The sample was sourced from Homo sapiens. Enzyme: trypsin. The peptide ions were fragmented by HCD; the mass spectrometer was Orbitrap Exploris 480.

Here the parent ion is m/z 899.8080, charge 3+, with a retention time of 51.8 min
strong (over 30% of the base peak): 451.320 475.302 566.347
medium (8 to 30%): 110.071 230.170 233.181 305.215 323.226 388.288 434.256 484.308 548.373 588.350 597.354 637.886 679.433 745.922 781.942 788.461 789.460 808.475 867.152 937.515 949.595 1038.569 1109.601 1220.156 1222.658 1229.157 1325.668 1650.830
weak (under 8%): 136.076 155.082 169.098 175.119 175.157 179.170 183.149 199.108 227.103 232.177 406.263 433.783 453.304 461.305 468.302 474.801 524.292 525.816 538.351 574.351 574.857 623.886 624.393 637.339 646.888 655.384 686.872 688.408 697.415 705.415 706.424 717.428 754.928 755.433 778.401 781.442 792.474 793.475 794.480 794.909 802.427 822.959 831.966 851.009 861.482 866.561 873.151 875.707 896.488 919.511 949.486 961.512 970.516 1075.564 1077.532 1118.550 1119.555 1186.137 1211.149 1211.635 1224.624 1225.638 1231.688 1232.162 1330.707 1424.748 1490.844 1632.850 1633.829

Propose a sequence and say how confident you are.
(+304.21)-EK(+304.21)T(+79.97)PEVTDATEEIDK(+304.21)
Reliability: firm, 99%

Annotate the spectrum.
451.320 -> y1; 566.347 -> y2; 679.433 -> y3; 808.475 -> y4; 937.515 -> y5; 1038.569 -> y6; 1109.601 -> y7; 1224.624 -> y8; 1325.668 -> y9; 1424.748 -> y10; 1650.830 -> y12; 434.256 -> b1; 866.561 -> b2; 433.783 -> b2²⁺; 524.292 -> b3²⁺; 637.339 -> b5²⁺; 686.872 -> b6²⁺; 794.909 -> b8²⁺; 919.511 -> y5-H2O; 1633.829 -> y12-NH3; 949.595 -> b3-H3PO4; 475.302 -> b3-H3PO4²⁺; 588.350 -> b5-H3PO4²⁺; 637.886 -> b6-H3PO4²⁺; 688.408 -> b7-H3PO4²⁺; 1490.844 -> b8-H3PO4; 745.922 -> b8-H3PO4²⁺; 781.442 -> b9-H3PO4²⁺; 831.966 -> b10-H3PO4²⁺; 896.488 -> b11-H3PO4²⁺; 406.263 -> a1; 867.152 -> p-H3PO4³⁺; 199.108 -> PE-CO internal; 227.103 -> PE internal; 305.215 -> whole tag; 781.942 -> b9-H3PO4²⁺ isotope

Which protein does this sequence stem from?
Transcription factor TFIIIB component B'' homolog (BDP1, A6H8Y1), residues 968 to 982.

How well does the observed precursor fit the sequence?
The calculated m/z is 899.8066, so the error is +1.6 ppm.